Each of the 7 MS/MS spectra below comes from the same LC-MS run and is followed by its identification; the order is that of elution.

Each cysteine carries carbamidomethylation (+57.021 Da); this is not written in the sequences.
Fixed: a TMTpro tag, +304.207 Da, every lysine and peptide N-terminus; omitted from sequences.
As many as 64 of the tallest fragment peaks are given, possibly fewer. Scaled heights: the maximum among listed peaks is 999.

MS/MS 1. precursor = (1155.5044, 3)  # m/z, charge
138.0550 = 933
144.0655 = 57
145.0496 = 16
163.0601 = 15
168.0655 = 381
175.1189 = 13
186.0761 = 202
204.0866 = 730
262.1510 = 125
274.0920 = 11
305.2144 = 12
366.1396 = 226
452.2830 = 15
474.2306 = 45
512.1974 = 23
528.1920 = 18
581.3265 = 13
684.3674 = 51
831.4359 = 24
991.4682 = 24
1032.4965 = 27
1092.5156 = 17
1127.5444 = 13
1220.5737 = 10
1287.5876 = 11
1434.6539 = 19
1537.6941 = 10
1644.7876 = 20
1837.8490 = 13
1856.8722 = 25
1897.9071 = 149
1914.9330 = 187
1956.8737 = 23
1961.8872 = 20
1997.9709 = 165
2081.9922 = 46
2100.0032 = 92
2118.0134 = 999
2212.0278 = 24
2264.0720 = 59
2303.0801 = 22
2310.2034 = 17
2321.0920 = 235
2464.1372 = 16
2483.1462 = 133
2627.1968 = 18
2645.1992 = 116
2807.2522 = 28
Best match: FENQTCFPLPDSR, glycosylated (about 1550 Da of glycan, composition uncertain)
Certainty: high, 90%
Also possible: none
Fragment matches:
138.0550 = 933 HexNAc fragment oxonium
144.0655 = 57 HexNAc fragment oxonium
145.0496 = 16 unknown
163.0601 = 15 unknown
168.0655 = 381 HexNAc-2H2O oxonium
175.1189 = 13 y1
186.0761 = 202 HexNAc-H2O oxonium
204.0866 = 730 HexNAc oxonium
262.1510 = 125 y2
274.0920 = 11 unknown
305.2144 = 12 cleaved tag
366.1396 = 226 HexHexNAc oxonium
452.2830 = 15 b1
474.2306 = 45 y4
512.1974 = 23 HexHexNAcFuc oxonium
528.1920 = 18 Hex2HexNAc oxonium
581.3265 = 13 b2
684.3674 = 51 y6
831.4359 = 24 y7
991.4682 = 24 y8
1032.4965 = 27 unknown
1092.5156 = 17 y9
1127.5444 = 13 unknown
1220.5737 = 10 y10
1287.5876 = 11 unknown
1434.6539 = 19 unknown
1537.6941 = 10 unknown
1644.7876 = 20 unknown
1837.8490 = 13 unknown
1856.8722 = 25 unknown
1897.9071 = 149 unknown
1914.9330 = 187 Y0
1956.8737 = 23 unknown
1961.8872 = 20 unknown
1997.9709 = 165 unknown
2081.9922 = 46 unknown
2100.0032 = 92 unknown
2118.0134 = 999 Y1
2212.0278 = 24 unknown
2264.0720 = 59 Y1+Fuc
2303.0801 = 22 unknown
2310.2034 = 17 unknown
2321.0920 = 235 Y2
2464.1372 = 16 unknown
2483.1462 = 133 Y3
2627.1968 = 18 unknown
2645.1992 = 116 Y4
2807.2522 = 28 Y5

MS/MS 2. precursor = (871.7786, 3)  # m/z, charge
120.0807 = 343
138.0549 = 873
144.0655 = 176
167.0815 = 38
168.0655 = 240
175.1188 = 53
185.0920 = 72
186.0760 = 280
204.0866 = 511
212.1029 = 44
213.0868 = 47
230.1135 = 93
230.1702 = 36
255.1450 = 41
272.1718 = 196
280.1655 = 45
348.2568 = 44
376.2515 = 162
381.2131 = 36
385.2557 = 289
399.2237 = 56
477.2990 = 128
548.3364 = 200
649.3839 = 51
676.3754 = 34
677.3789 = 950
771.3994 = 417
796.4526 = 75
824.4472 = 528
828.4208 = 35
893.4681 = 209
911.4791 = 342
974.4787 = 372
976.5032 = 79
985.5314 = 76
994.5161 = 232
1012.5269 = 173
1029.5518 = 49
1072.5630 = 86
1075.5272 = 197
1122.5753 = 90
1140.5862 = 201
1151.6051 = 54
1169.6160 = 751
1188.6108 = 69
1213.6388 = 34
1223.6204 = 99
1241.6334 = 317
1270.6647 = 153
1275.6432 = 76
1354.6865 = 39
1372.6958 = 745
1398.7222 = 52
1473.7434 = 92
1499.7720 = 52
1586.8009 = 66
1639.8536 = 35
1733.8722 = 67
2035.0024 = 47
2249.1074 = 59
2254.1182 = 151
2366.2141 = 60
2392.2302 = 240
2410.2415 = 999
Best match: ATAEFSTQTPSLTPSSDIPR + O-linked sugar of composition HexNAc1 (+203.079 Da) (site open)
Certainty: high, 90%
Also possible: none
Fragment matches:
120.0807 = 343 imm F
138.0549 = 873 HexNAc fragment oxonium
144.0655 = 176 HexNAc fragment oxonium
167.0815 = 38 PS-H2O internal
168.0655 = 240 HexNAc-2H2O oxonium
175.1188 = 53 y1
185.0920 = 72 PS internal
186.0760 = 280 HexNAc-H2O oxonium
204.0866 = 511 HexNAc oxonium
212.1029 = 44 TQ-H2O internal
213.0868 = 47 unknown
230.1135 = 93 TQ internal
230.1702 = 36 unknown
255.1450 = 41 y2-NH3
272.1718 = 196 y2
280.1655 = 45 unknown
348.2568 = 44 a1
376.2515 = 162 b1
381.2131 = 36 unknown
385.2557 = 289 y3
399.2237 = 56 TPSL internal
477.2990 = 128 b2
548.3364 = 200 b3
649.3839 = 51 a4
676.3754 = 34 unknown
677.3789 = 950 b4
771.3994 = 417 y7
796.4526 = 75 a5
824.4472 = 528 b5
828.4208 = 35 unknown
893.4681 = 209 b6-H2O
911.4791 = 342 b6
974.4787 = 372 unknown
976.5032 = 79 unknown
985.5314 = 76 y9
994.5161 = 232 b7-H2O
1012.5269 = 173 b7
1029.5518 = 49 unknown
1072.5630 = 86 y10
1075.5272 = 197 unknown
1122.5753 = 90 b8-H2O
1140.5862 = 201 b8
1151.6051 = 54 y11-H2O
1169.6160 = 751 y11
1188.6108 = 69 unknown
1213.6388 = 34 a9
1223.6204 = 99 b9-H2O
1241.6334 = 317 b9
1270.6647 = 153 y12
1275.6432 = 76 unknown
1354.6865 = 39 unknown
1372.6958 = 745 unknown
1398.7222 = 52 y13
1473.7434 = 92 unknown
1499.7720 = 52 y14
1586.8009 = 66 y15
1639.8536 = 35 b13
1733.8722 = 67 y16
2035.0024 = 47 y19
2249.1074 = 59 unknown
2254.1182 = 151 unknown
2366.2141 = 60 unknown
2392.2302 = 240 unknown
2410.2415 = 999 Y0

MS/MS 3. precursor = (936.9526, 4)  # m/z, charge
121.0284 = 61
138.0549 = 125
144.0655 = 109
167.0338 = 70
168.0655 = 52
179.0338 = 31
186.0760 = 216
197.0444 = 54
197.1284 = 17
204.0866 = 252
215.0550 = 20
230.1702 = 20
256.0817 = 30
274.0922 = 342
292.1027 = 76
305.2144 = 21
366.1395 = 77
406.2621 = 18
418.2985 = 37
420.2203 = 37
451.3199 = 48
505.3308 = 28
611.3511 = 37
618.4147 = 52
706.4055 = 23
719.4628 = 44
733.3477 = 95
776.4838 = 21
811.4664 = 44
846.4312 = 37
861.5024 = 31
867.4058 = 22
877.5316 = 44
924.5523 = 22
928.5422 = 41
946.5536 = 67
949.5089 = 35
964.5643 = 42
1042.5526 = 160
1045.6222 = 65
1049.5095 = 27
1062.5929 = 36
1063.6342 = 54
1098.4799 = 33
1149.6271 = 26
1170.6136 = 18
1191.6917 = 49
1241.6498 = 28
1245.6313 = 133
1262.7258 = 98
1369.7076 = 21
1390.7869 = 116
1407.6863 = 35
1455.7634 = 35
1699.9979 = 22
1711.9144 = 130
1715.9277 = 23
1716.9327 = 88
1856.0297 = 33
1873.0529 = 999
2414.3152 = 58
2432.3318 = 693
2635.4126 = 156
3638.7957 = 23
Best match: TVLTGTSVQAQPVLPTDSASR, carrying O-linked sugar of composition HexNAc2Hex2NeuAc2 (+1312.455 Da) at an undetermined site
Certainty: high, 90%
Also possible: none
Fragment matches:
121.0284 = 61 unknown
138.0549 = 125 HexNAc fragment oxonium
144.0655 = 109 HexNAc fragment oxonium
167.0338 = 70 unknown
168.0655 = 52 HexNAc-2H2O oxonium
179.0338 = 31 unknown
186.0760 = 216 HexNAc-H2O oxonium
197.0444 = 54 unknown
197.1284 = 17 PV internal
204.0866 = 252 HexNAc oxonium
215.0550 = 20 unknown
230.1702 = 20 unknown
256.0817 = 30 unknown
274.0922 = 342 NeuAc-H2O oxonium
292.1027 = 76 NeuAc oxonium
305.2144 = 21 cleaved tag
366.1395 = 77 HexHexNAc oxonium
406.2621 = 18 b1
418.2985 = 37 unknown
420.2203 = 37 y4
451.3199 = 48 unknown
505.3308 = 28 b2
611.3511 = 37 unknown
618.4147 = 52 b3
706.4055 = 23 unknown
719.4628 = 44 b4
733.3477 = 95 y7
776.4838 = 21 b5
811.4664 = 44 unknown
846.4312 = 37 y8
861.5024 = 31 unknown
867.4058 = 22 unknown
877.5316 = 44 b6
924.5523 = 22 unknown
928.5422 = 41 unknown
946.5536 = 67 b7-H2O
949.5089 = 35 unknown
964.5643 = 42 b7
1042.5526 = 160 y10
1045.6222 = 65 b8-H2O
1049.5095 = 27 unknown
1062.5929 = 36 unknown
1063.6342 = 54 b8
1098.4799 = 33 unknown
1149.6271 = 26 unknown
1170.6136 = 18 y11
1191.6917 = 49 b9
1241.6498 = 28 y12
1245.6313 = 133 unknown
1262.7258 = 98 b10
1369.7076 = 21 y13
1390.7869 = 116 b11
1407.6863 = 35 unknown
1455.7634 = 35 unknown
1699.9979 = 22 b14
1711.9144 = 130 unknown
1715.9277 = 23 unknown
1716.9327 = 88 unknown
1856.0297 = 33 unknown
1873.0529 = 999 unknown
2414.3152 = 58 unknown
2432.3318 = 693 Y0
2635.4126 = 156 Y1
3638.7957 = 23 unknown

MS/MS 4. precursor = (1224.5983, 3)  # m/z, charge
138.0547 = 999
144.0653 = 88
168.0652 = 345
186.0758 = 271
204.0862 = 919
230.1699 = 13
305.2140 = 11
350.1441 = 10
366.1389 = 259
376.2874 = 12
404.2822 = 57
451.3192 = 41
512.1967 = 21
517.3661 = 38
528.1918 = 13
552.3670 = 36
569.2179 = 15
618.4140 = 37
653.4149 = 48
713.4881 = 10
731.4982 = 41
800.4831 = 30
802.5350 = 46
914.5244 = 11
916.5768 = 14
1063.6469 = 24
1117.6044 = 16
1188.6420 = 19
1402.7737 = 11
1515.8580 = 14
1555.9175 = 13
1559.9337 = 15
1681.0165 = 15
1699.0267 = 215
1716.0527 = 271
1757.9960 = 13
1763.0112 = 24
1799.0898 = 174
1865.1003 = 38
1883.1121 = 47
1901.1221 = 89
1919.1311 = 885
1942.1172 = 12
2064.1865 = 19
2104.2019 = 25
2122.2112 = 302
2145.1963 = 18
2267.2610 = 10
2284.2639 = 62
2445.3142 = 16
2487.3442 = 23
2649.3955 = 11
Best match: VLTLANFTTK with an N-glycan of about 1956 Da, composition not settled
Certainty: high, 90%
Also possible: none
Fragment matches:
138.0547 = 999 HexNAc fragment oxonium
144.0653 = 88 HexNAc fragment oxonium
168.0652 = 345 HexNAc-2H2O oxonium
186.0758 = 271 HexNAc-H2O oxonium
204.0862 = 919 HexNAc oxonium
230.1699 = 13 unknown
305.2140 = 11 cleaved tag
350.1441 = 10 unknown
366.1389 = 259 HexHexNAc oxonium
376.2874 = 12 a1
404.2822 = 57 b1
451.3192 = 41 y1
512.1967 = 21 HexHexNAcFuc oxonium
517.3661 = 38 b2
528.1918 = 13 Hex2HexNAc oxonium
552.3670 = 36 y2
569.2179 = 15 unknown
618.4140 = 37 b3
653.4149 = 48 y3
713.4881 = 10 b4-H2O
731.4982 = 41 b4
800.4831 = 30 y4
802.5350 = 46 b5
914.5244 = 11 y5
916.5768 = 14 b6
1063.6469 = 24 b7
1117.6044 = 16 unknown
1188.6420 = 19 unknown
1402.7737 = 11 unknown
1515.8580 = 14 unknown
1555.9175 = 13 unknown
1559.9337 = 15 unknown
1681.0165 = 15 unknown
1699.0267 = 215 unknown
1716.0527 = 271 Y0
1757.9960 = 13 unknown
1763.0112 = 24 unknown
1799.0898 = 174 unknown
1865.1003 = 38 unknown
1883.1121 = 47 unknown
1901.1221 = 89 unknown
1919.1311 = 885 Y1
1942.1172 = 12 unknown
2064.1865 = 19 unknown
2104.2019 = 25 unknown
2122.2112 = 302 Y2
2145.1963 = 18 unknown
2267.2610 = 10 unknown
2284.2639 = 62 Y3
2445.3142 = 16 unknown
2487.3442 = 23 unknown
2649.3955 = 11 unknown

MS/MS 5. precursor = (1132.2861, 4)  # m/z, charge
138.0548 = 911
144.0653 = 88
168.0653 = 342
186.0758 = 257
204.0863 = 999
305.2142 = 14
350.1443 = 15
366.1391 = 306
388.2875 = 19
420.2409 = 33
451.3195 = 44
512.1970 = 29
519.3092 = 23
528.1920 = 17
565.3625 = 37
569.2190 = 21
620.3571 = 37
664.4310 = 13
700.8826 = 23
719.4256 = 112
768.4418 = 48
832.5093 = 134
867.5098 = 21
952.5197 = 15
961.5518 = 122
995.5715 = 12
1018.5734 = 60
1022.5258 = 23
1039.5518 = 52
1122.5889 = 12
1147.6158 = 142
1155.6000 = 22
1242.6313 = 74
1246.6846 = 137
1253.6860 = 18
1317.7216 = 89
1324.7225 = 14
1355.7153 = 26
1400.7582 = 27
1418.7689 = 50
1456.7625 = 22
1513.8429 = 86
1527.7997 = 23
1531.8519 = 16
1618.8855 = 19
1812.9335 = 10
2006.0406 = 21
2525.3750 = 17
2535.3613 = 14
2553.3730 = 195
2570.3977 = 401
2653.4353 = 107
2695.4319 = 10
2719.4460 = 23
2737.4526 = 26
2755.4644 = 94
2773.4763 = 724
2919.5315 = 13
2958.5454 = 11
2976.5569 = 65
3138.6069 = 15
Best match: DVTVIEGEVATISCQVNK plus an N-glycan near 1956 Da; its composition is open
Certainty: high, 90%
Also possible: none
Fragment matches:
138.0548 = 911 HexNAc fragment oxonium
144.0653 = 88 HexNAc fragment oxonium
168.0653 = 342 HexNAc-2H2O oxonium
186.0758 = 257 HexNAc-H2O oxonium
204.0863 = 999 HexNAc oxonium
305.2142 = 14 cleaved tag
350.1443 = 15 unknown
366.1391 = 306 HexHexNAc oxonium
388.2875 = 19 unknown
420.2409 = 33 b1
451.3195 = 44 y1
512.1970 = 29 HexHexNAcFuc oxonium
519.3092 = 23 b2
528.1920 = 17 Hex2HexNAc oxonium
565.3625 = 37 y2
569.2190 = 21 unknown
620.3571 = 37 b3
664.4310 = 13 y3
700.8826 = 23 unknown
719.4256 = 112 b4
768.4418 = 48 unknown
832.5093 = 134 b5
867.5098 = 21 unknown
952.5197 = 15 y5
961.5518 = 122 b6
995.5715 = 12 unknown
1018.5734 = 60 b7
1022.5258 = 23 y6-NH3
1039.5518 = 52 y6
1122.5889 = 12 unknown
1147.6158 = 142 b8
1155.6000 = 22 unknown
1242.6313 = 74 unknown
1246.6846 = 137 b9
1253.6860 = 18 y8
1317.7216 = 89 b10
1324.7225 = 14 y9
1355.7153 = 26 unknown
1400.7582 = 27 b11-H2O
1418.7689 = 50 b11
1456.7625 = 22 unknown
1513.8429 = 86 b12-H2O
1527.7997 = 23 unknown
1531.8519 = 16 b12
1618.8855 = 19 b13
1812.9335 = 10 unknown
2006.0406 = 21 b16
2525.3750 = 17 unknown
2535.3613 = 14 unknown
2553.3730 = 195 unknown
2570.3977 = 401 Y0
2653.4353 = 107 unknown
2695.4319 = 10 unknown
2719.4460 = 23 unknown
2737.4526 = 26 unknown
2755.4644 = 94 unknown
2773.4763 = 724 Y1
2919.5315 = 13 Y1+Fuc
2958.5454 = 11 unknown
2976.5569 = 65 Y2
3138.6069 = 15 Y3

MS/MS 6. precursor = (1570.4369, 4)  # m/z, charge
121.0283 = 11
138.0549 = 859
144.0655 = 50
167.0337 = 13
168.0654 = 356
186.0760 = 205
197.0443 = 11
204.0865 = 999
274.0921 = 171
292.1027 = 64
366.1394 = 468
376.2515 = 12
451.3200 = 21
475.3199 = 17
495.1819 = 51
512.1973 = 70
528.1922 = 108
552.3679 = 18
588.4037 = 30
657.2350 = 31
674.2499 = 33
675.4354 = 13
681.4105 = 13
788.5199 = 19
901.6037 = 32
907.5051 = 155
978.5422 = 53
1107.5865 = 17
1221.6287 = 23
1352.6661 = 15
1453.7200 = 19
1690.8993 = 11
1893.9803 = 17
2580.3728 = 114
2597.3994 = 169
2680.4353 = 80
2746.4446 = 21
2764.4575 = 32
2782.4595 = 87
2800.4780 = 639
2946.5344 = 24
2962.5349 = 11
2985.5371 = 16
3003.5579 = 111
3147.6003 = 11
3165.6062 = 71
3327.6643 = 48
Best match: AVISLLNETMNEAPEETK with an N-glycan of about 3680 Da, composition not settled, taking the precursor as the M+1 isotope peak
Certainty: high, 90%
Also possible: none
Fragment matches:
121.0283 = 11 unknown
138.0549 = 859 HexNAc fragment oxonium
144.0655 = 50 HexNAc fragment oxonium
167.0337 = 13 unknown
168.0654 = 356 HexNAc-2H2O oxonium
186.0760 = 205 HexNAc-H2O oxonium
197.0443 = 11 unknown
204.0865 = 999 HexNAc oxonium
274.0921 = 171 NeuAc-H2O oxonium
292.1027 = 64 NeuAc oxonium
366.1394 = 468 HexHexNAc oxonium
376.2515 = 12 b1
451.3200 = 21 y1
475.3199 = 17 b2
495.1819 = 51 unknown
512.1973 = 70 HexHexNAcFuc oxonium
528.1922 = 108 Hex2HexNAc oxonium
552.3679 = 18 y2
588.4037 = 30 b3
657.2350 = 31 HexHexNAcNeuAc oxonium
674.2499 = 33 unknown
675.4354 = 13 b4
681.4105 = 13 y3
788.5199 = 19 b5
901.6037 = 32 b6
907.5051 = 155 y5
978.5422 = 53 y6
1107.5865 = 17 y7
1221.6287 = 23 y8
1352.6661 = 15 y9
1453.7200 = 19 y10
1690.8993 = 11 b13
1893.9803 = 17 unknown
2580.3728 = 114 unknown
2597.3994 = 169 Y0
2680.4353 = 80 unknown
2746.4446 = 21 unknown
2764.4575 = 32 unknown
2782.4595 = 87 unknown
2800.4780 = 639 Y1
2946.5344 = 24 Y1+Fuc
2962.5349 = 11 unknown
2985.5371 = 16 unknown
3003.5579 = 111 Y2
3147.6003 = 11 unknown
3165.6062 = 71 Y3
3327.6643 = 48 Y4

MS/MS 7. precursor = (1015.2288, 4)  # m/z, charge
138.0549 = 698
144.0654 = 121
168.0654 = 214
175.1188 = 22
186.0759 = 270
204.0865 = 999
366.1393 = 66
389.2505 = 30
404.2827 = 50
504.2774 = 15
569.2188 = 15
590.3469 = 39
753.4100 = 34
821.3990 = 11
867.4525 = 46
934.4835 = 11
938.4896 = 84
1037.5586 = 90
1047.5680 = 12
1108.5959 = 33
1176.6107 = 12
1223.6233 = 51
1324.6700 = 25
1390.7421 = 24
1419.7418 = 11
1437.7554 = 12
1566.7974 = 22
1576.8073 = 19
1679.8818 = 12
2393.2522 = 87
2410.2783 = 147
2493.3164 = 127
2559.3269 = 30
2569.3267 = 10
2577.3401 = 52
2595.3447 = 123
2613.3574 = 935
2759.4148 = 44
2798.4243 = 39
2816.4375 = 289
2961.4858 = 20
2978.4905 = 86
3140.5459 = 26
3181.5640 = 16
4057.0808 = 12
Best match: VGEYNAVADTLEIIN[+1647.6132]DTIR
Certainty: high, 90%
Also possible: none
Monoisotopic mass: 4056.8845 Da
Fragment matches:
138.0549 = 698 HexNAc fragment oxonium
144.0654 = 121 HexNAc fragment oxonium
168.0654 = 214 HexNAc-2H2O oxonium
175.1188 = 22 y1
186.0759 = 270 HexNAc-H2O oxonium
204.0865 = 999 HexNAc oxonium
366.1393 = 66 HexHexNAc oxonium
389.2505 = 30 y3
404.2827 = 50 b1
504.2774 = 15 y4
569.2188 = 15 unknown
590.3469 = 39 b3
753.4100 = 34 b4
821.3990 = 11 unknown
867.4525 = 46 b5
934.4835 = 11 unknown
938.4896 = 84 b6
1037.5586 = 90 b7
1047.5680 = 12 unknown
1108.5959 = 33 b8
1176.6107 = 12 unknown
1223.6233 = 51 b9
1324.6700 = 25 b10
1390.7421 = 24 unknown
1419.7418 = 11 b11-H2O
1437.7554 = 12 b11
1566.7974 = 22 b12
1576.8073 = 19 unknown
1679.8818 = 12 b13
2393.2522 = 87 unknown
2410.2783 = 147 Y0
2493.3164 = 127 unknown
2559.3269 = 30 unknown
2569.3267 = 10 unknown
2577.3401 = 52 unknown
2595.3447 = 123 unknown
2613.3574 = 935 Y1
2759.4148 = 44 Y1+Fuc
2798.4243 = 39 unknown
2816.4375 = 289 Y2
2961.4858 = 20 unknown
2978.4905 = 86 Y3
3140.5459 = 26 Y4
3181.5640 = 16 unknown
4057.0808 = 12 unknown

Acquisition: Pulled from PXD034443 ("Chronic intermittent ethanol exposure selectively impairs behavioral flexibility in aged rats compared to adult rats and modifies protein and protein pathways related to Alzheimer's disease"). This one is from Rattus norvegicus. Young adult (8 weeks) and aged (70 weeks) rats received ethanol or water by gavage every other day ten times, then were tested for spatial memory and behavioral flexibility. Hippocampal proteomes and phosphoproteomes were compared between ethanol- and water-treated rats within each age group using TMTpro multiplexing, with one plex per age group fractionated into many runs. Sample conditions: material: hippocampus; time: young adult (8 weeks old at start); tmt mix: ethanol gavage and water gavage rats; fraction: 19. Enzyme: trypsin. MS/MS acquired on Q Exactive HF.